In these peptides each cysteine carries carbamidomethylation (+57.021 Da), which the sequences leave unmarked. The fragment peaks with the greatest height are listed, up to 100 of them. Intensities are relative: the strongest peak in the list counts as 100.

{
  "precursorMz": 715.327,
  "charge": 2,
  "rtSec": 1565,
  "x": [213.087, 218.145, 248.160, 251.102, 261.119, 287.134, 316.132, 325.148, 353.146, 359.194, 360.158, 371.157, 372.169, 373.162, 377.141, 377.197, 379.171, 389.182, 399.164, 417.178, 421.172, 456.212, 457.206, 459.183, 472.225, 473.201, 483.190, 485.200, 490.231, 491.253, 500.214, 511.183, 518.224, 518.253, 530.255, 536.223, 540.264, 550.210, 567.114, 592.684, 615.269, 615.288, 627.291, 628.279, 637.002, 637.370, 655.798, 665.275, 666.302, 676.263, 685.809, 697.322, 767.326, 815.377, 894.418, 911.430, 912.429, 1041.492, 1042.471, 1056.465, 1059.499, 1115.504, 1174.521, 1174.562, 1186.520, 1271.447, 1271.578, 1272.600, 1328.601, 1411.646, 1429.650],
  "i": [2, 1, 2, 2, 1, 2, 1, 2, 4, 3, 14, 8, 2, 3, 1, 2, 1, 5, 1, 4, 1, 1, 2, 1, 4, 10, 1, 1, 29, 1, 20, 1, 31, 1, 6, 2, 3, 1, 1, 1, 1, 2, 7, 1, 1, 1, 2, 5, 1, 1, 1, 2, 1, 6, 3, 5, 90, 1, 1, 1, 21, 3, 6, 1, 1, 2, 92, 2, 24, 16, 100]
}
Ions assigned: 248.16 is y2, 377.20 is y3, 540.26 is y4, 627.29 is y5, 815.38 is y7, 912.43 is y8, 1059.50 is y9, 530.26 is y9++, 1174.52 is y10, 1271.58 is y11, 1328.60 is y12, 371.16 is b4, 518.22 is b5, 615.27 is b6, 359.19 is y3-H2O, 894.42 is y8-H2O, 1041.49 is y9-H2O, 1042.47 is y9-NH3, 655.80 is y12-H2O++, 353.15 is b4-H2O, 500.21 is b5-H2O, 490.23 is a5, 1429.65 is parent, 213.09 is int(PD), 251.10 is int(SY), 360.16 is int(PDF), 417.18 is int(GPDF), 457.21 is int(PDFP), 665.28 is int(PTSSYE)
Assignment: TGPDFPTSSYETK
Estimated confidence: 99%
Alternatives: none found
Elemental formula: C63H92N14O24 | Theoretical neutral mass: 1428.6409 Da | Explained intensity: 84% | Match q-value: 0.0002 | Protein: TonB-dependent outer membrane receptor ChvT (chvT, A0A0H3CCA6) | Precursor neutral mass: 1428.639 Da | Residues whose order the peaks leave open: T7-S8, T12-K13

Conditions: organism=Caulobacter vibrioides NA1000. Experimental condition: strain: NA1000; medium: PYE. The digesting enzyme was trypsin. Which instrument? timsTOF Pro.